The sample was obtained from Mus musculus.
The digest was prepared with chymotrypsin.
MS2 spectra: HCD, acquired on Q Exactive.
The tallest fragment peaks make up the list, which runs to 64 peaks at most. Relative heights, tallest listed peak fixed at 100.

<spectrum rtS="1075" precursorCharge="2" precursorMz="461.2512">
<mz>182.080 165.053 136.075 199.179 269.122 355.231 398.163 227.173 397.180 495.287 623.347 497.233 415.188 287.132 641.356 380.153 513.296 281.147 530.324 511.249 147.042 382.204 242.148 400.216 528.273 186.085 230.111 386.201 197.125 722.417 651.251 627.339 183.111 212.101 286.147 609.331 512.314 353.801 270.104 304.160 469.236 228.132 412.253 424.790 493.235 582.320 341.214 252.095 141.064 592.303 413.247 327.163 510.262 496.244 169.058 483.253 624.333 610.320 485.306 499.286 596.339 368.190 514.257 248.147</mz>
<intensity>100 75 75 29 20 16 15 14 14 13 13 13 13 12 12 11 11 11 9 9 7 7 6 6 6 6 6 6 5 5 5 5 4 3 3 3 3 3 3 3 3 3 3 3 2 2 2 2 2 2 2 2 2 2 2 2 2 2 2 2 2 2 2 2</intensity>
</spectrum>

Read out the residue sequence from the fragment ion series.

Precursor m/z 461.2512, charge 2+, neutral mass 920.488 Da.

Reading the b ions from the N-terminus, with a proton (1.007) as the start:
b2 227.173: +226.166 = perhaps L/I + L/I
b3 355.231: +128.058 = Q
b4 412.253: +57.022 = G
b5 513.296: +101.043 = T
b6 641.356: +128.060 = Q
From the final b ion to the whole peptide (MH+ minus water): 262.13 = a gap that fits V + Y (order open)

What the steps support is <226.166>QGTQ<262.13>; they leave the rest open.

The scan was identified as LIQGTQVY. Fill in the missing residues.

The gap of 226.166 is LI, calculated 226.168.
The gap of 262.13 is VY, calculated 262.132.
The peptide's calculated mass is 920.497 Da.

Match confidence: confident, 99%
Fragment assignments: 182.080 [y1], 281.147 [y2], 227.173 [b2], 355.231 [b3], 412.253 [b4], 513.296 [b5], 641.356 [b6], 495.287 [b5-H2O], 623.347 [b6-H2O], 624.333 [b6-NH3], 722.417 [b7-H2O], 199.179 [a2], 485.306 [a5], 186.085 [int. QG], 212.101 [int. TQ-H2O], 228.132 [int. QV], 230.111 [int. TQ], 242.148 [int. IQ], 269.122 [int. QGT-H2O], 287.132 [int. QGT], 386.201 [int. GTQV], 400.216 [int. IQGT], 415.188 [int. QGTQ], 136.075 [imm(Y)]